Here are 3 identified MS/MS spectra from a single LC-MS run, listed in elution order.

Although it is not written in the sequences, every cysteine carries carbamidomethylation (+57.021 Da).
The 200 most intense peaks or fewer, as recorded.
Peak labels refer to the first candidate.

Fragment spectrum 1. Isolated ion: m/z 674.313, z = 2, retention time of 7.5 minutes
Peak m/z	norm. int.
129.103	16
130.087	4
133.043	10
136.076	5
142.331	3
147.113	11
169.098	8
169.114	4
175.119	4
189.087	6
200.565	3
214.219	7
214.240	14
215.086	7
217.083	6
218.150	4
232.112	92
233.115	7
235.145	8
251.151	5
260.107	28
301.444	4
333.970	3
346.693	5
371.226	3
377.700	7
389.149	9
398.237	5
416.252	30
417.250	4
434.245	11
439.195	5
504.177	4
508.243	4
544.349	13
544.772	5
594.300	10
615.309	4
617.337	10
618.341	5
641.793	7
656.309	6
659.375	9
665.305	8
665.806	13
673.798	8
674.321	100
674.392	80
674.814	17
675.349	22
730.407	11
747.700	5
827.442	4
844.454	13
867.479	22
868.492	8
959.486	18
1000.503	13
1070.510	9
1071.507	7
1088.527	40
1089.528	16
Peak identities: 129.103 [y1-H2O], 130.087 [y1-NH3], 133.043 [a1], 147.113 [y1], 218.150 [y2], 232.112 [a2], 233.115 [a2 13C], 260.107 [b2], 389.149 [b3], 398.237 [y4-H2O], 416.252 [y4], 504.177 [b4], 544.349 [y5], 544.772 [y10(2+)], 594.300 [y11(2+)], 659.375 [y6], 665.305 [prec-H2O(2+)], 665.806 [prec-NH3(2+)], 730.407 [y7], 844.454 [y8], 959.486 [y9], 1070.510 [y10-H2O], 1071.507 [y10-H2O 13C], 1088.527 [y10], 1089.528 [y10 13C]
Proposed sequence: CVEDNADKPTAK
Chance of being right: 99%
Runners-up: none in contention
Molecular formula: C54H90N16O22S | Calculated monoisotopic mass: 1346.6136 Da | Protein's organism: Danio rerio | Precursor neutral mass: 1346.611 Da | Stretches of unproven order: P9-T10

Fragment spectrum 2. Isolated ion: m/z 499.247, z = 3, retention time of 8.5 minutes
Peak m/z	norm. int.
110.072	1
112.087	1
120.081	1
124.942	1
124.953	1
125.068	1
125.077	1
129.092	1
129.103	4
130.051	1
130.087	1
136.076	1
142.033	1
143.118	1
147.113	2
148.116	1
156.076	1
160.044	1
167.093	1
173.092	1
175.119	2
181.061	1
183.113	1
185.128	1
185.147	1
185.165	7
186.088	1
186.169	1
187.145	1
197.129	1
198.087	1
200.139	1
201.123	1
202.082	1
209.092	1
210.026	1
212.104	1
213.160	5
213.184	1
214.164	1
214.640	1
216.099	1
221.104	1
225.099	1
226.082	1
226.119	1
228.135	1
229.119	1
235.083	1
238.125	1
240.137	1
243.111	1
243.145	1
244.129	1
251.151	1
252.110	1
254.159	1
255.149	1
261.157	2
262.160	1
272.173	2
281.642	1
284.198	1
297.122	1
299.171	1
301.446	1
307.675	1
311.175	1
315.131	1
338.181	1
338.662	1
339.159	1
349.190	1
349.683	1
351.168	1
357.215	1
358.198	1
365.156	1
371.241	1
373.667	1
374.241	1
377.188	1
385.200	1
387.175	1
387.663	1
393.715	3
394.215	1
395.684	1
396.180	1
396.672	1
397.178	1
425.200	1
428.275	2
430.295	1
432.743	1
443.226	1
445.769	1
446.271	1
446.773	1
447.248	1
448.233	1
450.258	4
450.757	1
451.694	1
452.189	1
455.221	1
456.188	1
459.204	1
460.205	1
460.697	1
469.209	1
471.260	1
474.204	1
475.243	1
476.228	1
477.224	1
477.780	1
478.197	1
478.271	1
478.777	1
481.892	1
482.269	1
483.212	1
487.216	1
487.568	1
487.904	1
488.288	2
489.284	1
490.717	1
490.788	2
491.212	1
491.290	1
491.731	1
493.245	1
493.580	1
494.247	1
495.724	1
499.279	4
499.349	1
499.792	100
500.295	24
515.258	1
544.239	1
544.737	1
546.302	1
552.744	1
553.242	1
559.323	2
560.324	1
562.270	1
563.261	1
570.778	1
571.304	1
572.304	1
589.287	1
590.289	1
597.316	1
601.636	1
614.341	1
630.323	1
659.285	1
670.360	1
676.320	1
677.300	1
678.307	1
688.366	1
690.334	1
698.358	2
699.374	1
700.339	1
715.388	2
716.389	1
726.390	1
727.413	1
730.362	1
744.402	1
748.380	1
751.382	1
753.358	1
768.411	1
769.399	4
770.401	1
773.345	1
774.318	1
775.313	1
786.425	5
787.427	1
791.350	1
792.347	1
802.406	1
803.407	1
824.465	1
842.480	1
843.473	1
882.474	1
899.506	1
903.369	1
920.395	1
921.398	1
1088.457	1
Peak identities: 110.072 [imm H], 129.103 [y1-H2O], 130.087 [y1-NH3], 147.113 [y1], 148.116 [y1 13C], 225.099 [b2-H2O], 226.082 [b2-NH3], 238.125 [b4-H2O(2+)], 243.111 [b2], 243.145 [y2-H2O], 244.129 [y2-NH3], 261.157 [y2], 262.160 [y2 13C], 281.642 [b5-H2O(2+)], 297.122 [int. NEA-H2O], 299.171 [int. ANI], 315.131 [int. NEA], 338.181 [b3-H2O], 338.662 [b6-H2O(2+)], 339.159 [b6-NH3(2+)], 357.215 [y3-NH3], 374.241 [y3], 395.684 [b7-H2O(2+)], 396.180 [b7-NH3(2+)], 460.205 [b8-H2O(2+)], 460.697 [b8-NH3(2+)], 469.209 [b8(2+)], 471.260 [y4-NH3], 475.243 [b4-H2O], 476.228 [b4-NH3], 488.288 [y4], 493.580 [prec-NH3(3+)], 495.724 [b9-H2O(2+)], 552.744 [b10-H2O(2+)], 553.242 [b10-H2O(2+) 13C], 559.323 [y5], 560.324 [y5 13C], 562.270 [b5-H2O], 563.261 [b5-NH3], 570.778 [y10(2+)], 670.360 [y6-H2O], 676.320 [b6-H2O], 677.300 [b6-NH3], 678.307 [b6-NH3 13C], 688.366 [y6], 791.350 [b7-NH3], 792.347 [b7-NH3 13C], 802.406 [y7], 803.407 [y7 13C], 920.395 [b8-NH3], 921.398 [b8-NH3 13C]
Proposed sequence: QNLHSNNEANINK
Chance of being right: 99%
Runners-up: none in contention
Molecular formula: C60H98N22O23 | Calculated monoisotopic mass: 1494.7175 Da | Precursor neutral mass: 1494.719 Da | Stretches of unproven order: Q1-N2, H4-N6

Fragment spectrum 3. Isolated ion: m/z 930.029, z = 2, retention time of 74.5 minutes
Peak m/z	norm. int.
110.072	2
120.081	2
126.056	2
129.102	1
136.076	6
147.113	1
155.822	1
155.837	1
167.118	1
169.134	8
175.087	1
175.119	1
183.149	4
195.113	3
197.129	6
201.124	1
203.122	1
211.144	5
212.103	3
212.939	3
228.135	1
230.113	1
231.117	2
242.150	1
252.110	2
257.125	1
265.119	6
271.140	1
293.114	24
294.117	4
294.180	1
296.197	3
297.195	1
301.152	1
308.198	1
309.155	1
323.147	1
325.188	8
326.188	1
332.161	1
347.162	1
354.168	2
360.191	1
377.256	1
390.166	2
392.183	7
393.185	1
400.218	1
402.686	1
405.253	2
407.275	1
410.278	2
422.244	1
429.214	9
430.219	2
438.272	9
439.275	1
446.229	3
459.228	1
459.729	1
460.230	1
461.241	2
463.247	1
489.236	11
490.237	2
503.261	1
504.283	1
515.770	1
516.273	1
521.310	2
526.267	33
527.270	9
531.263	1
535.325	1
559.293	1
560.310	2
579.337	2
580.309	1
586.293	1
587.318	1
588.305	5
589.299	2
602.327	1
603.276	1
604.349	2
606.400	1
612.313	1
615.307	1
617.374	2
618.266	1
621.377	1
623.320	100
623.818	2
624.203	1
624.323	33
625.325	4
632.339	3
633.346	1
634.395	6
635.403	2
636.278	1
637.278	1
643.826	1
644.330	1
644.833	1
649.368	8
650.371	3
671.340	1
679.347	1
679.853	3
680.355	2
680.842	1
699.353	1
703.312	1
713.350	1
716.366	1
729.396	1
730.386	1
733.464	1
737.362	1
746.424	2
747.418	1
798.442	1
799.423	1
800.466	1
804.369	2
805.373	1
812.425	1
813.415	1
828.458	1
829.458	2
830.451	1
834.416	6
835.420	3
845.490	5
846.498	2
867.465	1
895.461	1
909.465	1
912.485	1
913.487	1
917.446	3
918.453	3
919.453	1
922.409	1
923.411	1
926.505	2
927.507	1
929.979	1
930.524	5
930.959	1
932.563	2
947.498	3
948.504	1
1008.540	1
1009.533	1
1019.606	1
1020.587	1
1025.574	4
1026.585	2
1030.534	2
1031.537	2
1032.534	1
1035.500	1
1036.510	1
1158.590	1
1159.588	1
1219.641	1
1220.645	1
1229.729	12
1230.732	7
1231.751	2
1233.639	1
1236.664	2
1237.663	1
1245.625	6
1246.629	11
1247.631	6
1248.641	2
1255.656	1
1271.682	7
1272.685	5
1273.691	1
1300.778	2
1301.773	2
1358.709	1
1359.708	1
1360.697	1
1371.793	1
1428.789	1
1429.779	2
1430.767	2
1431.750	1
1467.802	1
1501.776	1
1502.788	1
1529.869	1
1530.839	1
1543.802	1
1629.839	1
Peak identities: 120.081 [imm F], 175.119 [y1], 203.122 [a2], 231.117 [b2], 559.293 [b6], 612.313 [b7-H2O], 932.563 [y8], 1019.606 [y9], 1229.729 [y11], 1230.732 [y11 13C], 1300.778 [y12], 1301.773 [y12 13C], 1371.793 [y13], 1529.869 [y15]
Proposed sequence: VMVTGAAPISPSVLTFLR
Chance of being right: 90%
Runners-up: none in contention
Molecular formula: C85H143N21O23S | Calculated monoisotopic mass: 1858.0386 Da | Protein's organism: Danio rerio | Precursor neutral mass: 1858.043 Da | Stretches of unproven order: V1-M2, T4-G5, P8-I9, P11-L17
Another precursor seems to contribute: HNAPDTPALLQQAALPLLTNEDCKR (3+, m/z 929.48): 252.110 [b2], 323.147 [b3], 463.247 [y3], 636.278 [b6], 804.369 [b8], 917.446 [b9], 922.409 [y7], 1030.534 [b10], 1035.500 [y8], 1158.590 [b11], 1245.625 [y10], 1358.709 [y11]

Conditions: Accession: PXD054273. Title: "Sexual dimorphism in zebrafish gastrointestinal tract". The material is from Danio rerio. Label-free proteomics of the zebrafish gastrointestinal tract to identify proteins underlying sexual dimorphism in digestion, absorption and drug metabolism. Experimental condition: material: gastrointestinal tract. enzyme=trypsin. Which instrument and fragmentation? Q Exactive HF and HCD.